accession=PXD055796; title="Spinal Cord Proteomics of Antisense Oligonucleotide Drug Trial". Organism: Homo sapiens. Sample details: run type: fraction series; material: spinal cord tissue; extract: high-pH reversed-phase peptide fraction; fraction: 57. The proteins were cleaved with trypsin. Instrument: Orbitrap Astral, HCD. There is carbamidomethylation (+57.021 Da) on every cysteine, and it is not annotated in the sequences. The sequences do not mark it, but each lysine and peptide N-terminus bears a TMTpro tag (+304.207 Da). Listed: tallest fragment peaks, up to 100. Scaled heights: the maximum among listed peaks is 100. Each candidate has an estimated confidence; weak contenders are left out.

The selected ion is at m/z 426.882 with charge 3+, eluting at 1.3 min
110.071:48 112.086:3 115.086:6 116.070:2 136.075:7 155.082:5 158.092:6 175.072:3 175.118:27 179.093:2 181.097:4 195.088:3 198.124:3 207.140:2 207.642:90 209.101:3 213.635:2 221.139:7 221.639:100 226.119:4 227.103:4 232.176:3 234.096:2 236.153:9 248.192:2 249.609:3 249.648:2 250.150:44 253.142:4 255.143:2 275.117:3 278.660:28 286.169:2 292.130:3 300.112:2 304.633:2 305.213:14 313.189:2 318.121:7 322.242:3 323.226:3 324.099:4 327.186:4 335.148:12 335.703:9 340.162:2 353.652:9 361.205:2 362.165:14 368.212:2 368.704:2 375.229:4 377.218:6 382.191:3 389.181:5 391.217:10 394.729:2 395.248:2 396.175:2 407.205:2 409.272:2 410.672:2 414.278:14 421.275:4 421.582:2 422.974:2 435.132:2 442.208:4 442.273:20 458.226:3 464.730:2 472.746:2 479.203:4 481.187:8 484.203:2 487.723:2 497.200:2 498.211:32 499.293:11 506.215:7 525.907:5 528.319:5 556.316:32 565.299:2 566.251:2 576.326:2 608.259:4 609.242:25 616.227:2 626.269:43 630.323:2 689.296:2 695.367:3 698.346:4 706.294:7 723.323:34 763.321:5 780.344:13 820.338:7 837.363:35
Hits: {"HGGPQYCR": "99%"}
Mods: only the fixed ones | Molecular formula: C48[13C]7H84N16[15N]2O15S | Calculated mass: 1277.6260 Da | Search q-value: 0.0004 | Species: Homo sapiens | Measured neutral mass: 1277.624 Da
Peak assignments: [(175.118, "y1"), (335.148, "y2"), (498.211, "y3"), (249.609, "y3++"), (626.269, "y4"), (723.323, "y5"), (362.165, "y5++"), (780.344, "y6"), (837.363, "y7"), (442.273, "b1"), (221.639, "b1++"), (499.293, "b2"), (250.150, "b2++"), (556.316, "b3"), (278.660, "b3++"), (327.186, "b4++"), (391.217, "b5++"), (472.746, "b6++"), (158.092, "y1-NH3"), (318.121, "y2-NH3"), (481.187, "y3-NH3"), (608.259, "y4-H2O"), (609.242, "y4-NH3"), (706.294, "y5-NH3"), (353.652, "y5-NH3++"), (763.321, "y6-NH3"), (820.338, "y7-NH3"), (410.672, "y7-NH3++"), (414.278, "a1"), (528.319, "a3"), (155.082, "GP internal"), (198.124, "PQ-CO internal"), (226.119, "PQ internal"), (292.130, "QY internal"), (324.099, "YC internal"), (340.162, "GGPQ internal"), (389.181, "PQY internal"), (110.071, "H immonium"), (112.086, "R-NH3 immonium"), (136.075, "Y immonium"), (305.213, "intact tag")]